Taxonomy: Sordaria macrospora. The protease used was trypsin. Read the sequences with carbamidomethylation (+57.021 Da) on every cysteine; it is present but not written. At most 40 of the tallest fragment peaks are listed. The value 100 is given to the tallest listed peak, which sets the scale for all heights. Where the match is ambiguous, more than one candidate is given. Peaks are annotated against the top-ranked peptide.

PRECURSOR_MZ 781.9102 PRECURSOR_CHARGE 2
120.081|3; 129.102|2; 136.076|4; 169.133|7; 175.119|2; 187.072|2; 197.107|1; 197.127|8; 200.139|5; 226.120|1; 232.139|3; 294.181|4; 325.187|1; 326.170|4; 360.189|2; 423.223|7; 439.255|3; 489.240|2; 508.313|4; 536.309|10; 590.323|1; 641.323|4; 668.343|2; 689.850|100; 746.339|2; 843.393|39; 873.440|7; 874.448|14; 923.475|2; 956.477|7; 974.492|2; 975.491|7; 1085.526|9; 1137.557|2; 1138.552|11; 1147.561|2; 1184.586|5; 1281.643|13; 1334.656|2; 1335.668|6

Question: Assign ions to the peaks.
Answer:
175.119 → y1 +R
232.139 → y2 +G
489.240 → y5 +AGE
746.339 → y8 +GAE
843.393 → y9 +P
956.477 → y10 +L
1085.526 → y11 +E
1184.586 → y12 +V
1281.643 → y13 +P
641.323 → y13²⁺
689.850 → y14²⁺ +P
169.133 → int(PV-CO)
187.072 → int(GE)
197.127 → int(PV)
226.120 → int(PGA)
294.181 → int(PPV)
326.170 → int(PVE)
423.223 → int(PPVE)
439.255 → int(PVEL)
536.309 → int(PPVEL)

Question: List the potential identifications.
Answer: LAPPVELPGAEAGEGR (very high)

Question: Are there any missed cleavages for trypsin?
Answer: No.

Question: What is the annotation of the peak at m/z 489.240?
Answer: The peak at m/z 489.240 belongs to y5, i.e. the last 5 residues (AGEGR), charge 1+.

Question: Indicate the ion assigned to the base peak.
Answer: Ion: y14²⁺. m/z: 689.850. Corresponds to the last 14 residues (PPVELPGAEAGEGR), charge 2+.